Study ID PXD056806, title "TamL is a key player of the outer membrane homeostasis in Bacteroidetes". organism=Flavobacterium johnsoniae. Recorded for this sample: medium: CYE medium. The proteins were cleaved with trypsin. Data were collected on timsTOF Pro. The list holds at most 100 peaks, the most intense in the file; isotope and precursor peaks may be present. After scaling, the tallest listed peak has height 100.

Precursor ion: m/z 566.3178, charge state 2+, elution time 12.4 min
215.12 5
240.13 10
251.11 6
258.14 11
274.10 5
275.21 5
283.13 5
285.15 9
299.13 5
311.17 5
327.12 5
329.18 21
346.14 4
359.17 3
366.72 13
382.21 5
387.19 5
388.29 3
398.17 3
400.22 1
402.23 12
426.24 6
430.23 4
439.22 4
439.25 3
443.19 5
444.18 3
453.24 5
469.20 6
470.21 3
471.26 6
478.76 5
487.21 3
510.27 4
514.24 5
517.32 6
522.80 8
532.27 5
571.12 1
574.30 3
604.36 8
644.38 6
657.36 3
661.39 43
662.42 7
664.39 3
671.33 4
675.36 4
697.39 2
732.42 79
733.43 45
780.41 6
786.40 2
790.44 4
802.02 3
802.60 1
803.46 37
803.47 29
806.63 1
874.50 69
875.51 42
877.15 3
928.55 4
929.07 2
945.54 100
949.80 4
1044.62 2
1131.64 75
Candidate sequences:
* SVAAAAGSEIKK (prob. 90%)
Modifications: none; Molecular formula: C48H86N14O17; Intensity explained: 67%; Cleavages seen: 9 of 11; Source protein: Aldehyde dehydrogenase (Fjoh_4244, A5FC19); Position in protein: 212-223; Precursor neutral mass: 1130.621 Da
Peak assignments: 275.21 (y2); 388.29 (y3); 604.36 (y5); 661.39 (y6); 732.42 (y7); 366.72 (y7++); 803.46 (y8); 402.23 (y8++); 874.50 (y9); 945.54 (y10); 1044.62 (y11); 522.80 (y11++); 258.14 (b3); 329.18 (b4); 400.22 (b5); 471.26 (b6); 240.13 (b3-H2O); 311.17 (b4-H2O); 382.21 (b5-H2O); 453.24 (b6-H2O); 510.27 (b7-H2O); 274.10 (int GSE); 387.19 (int GSEI); 733.43 (y7 13C); 875.51 (y9 13C)